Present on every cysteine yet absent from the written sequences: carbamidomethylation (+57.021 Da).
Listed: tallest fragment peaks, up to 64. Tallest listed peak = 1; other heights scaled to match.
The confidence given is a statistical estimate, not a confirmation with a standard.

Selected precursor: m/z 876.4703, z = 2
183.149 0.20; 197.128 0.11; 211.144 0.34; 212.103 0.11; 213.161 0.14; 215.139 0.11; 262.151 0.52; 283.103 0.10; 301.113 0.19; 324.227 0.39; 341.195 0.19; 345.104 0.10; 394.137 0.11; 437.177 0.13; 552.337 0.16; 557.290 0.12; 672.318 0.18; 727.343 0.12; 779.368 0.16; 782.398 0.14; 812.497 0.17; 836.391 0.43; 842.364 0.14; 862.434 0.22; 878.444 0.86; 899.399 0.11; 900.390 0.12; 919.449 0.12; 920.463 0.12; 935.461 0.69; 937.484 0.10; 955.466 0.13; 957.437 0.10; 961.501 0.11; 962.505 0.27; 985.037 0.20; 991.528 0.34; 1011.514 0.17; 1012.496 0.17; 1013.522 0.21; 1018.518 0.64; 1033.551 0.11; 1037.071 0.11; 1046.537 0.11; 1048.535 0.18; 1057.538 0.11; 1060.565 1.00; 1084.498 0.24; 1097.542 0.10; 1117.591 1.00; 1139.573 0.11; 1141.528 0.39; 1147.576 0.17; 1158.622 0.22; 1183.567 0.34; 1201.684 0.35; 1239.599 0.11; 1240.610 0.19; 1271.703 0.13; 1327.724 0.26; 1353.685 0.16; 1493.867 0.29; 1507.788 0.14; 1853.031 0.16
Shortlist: unidentified
Neutral mass: 1750.926 Da

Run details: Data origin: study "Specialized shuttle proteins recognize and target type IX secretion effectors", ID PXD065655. The sample material stems from Flavobacterium johnsoniae. Experimental condition: strain: CJ1827 (streptomycin-resistant derivative of ATCC 17061); material: cell lysate; medium: Casitone Yeast Extract (CYE); extract: anti-GFP co-immunoprecipitation after DSSO cross-linking. Protease used: trypsin. Acquired on Q Exactive Plus. Where isotope peaks gave a fragment's charge, it was converted to its singly charged m/z.